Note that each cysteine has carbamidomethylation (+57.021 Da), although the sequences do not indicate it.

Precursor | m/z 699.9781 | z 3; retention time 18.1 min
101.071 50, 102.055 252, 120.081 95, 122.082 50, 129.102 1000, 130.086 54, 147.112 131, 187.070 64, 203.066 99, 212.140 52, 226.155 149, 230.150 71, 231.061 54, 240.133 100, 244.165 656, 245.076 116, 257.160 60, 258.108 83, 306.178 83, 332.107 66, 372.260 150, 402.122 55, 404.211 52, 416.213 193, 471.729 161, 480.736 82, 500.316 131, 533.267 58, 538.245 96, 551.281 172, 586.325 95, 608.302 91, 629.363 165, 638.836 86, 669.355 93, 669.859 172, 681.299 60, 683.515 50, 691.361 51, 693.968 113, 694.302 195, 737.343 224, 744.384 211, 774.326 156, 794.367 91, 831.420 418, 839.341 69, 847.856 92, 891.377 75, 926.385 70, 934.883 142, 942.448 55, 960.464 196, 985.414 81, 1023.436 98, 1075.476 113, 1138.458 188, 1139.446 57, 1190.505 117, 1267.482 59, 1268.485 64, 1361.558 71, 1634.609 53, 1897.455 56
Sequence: KTSSFGEGNDDESDEQKPK (firm, 99%)
Matched intensity: 88%; Source protein: Uncharacterized protein (AXG93_1998s1250, A0A176VPV7); Protein positions: 337-355; Measured neutral mass: 2096.912 Da
Identified fragments: 147.11 -> y1; 244.17 -> y2; 372.26 -> y3; 500.32 -> y4; 629.36 -> y5; 744.38 -> y6; 831.42 -> y7; 416.21 -> y7 2+; 960.46 -> y8; 480.74 -> y8 2+; 1075.48 -> y9; 538.25 -> y9 2+; 1190.51 -> y10; 1361.56 -> y12; 681.30 -> y12 2+; 774.33 -> y14 2+; 847.86 -> y15 2+; 891.38 -> y16 2+; 934.88 -> y17 2+; 985.41 -> y18 2+; 230.15 -> b2; 404.21 -> b4; 551.28 -> b5; 608.30 -> b6; 737.34 -> b7; 794.37 -> b8; 1023.44 -> b10; 1138.46 -> b11; 129.10 -> y1-H2O; 130.09 -> y1-NH3; 226.16 -> y2-H2O; 306.18 -> y5-H2O 2+; 942.45 -> y8-H2O; 471.73 -> y8-H2O 2+; 839.34 -> y15-NH3 2+; 926.39 -> y17-NH3 2+; 212.14 -> b2-H2O; 533.27 -> b5-H2O; 693.97 -> precursor-H2O 3+; 694.30 -> precursor-NH3 3+; 187.07 -> int. GE; 203.07 -> int. SD; 231.06 -> int. DD; 245.08 -> int. DE; 257.16 -> int. QK; 258.11 -> int. EQ; 332.11 -> int. DES; 402.12 -> int. GNDD; 101.07 -> immonium Q; 102.06 -> immonium E; 120.08 -> immonium F

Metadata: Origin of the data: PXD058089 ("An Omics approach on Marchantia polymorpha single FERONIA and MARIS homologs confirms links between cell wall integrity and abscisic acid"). Organism: Marchantia polymorpha. Conditions of this sample: run type: fraction series; material: thallus with rhizoids; pooled conditions: Tak-1, Tak-2, Mpfer-1, Mpmri-1; extract: strong cation exchange fractionation; fraction: SCX fraction 7. The protein sample was treated with trypsin for digestion. MS/MS on Q Exactive Plus, fragmentation by HCD.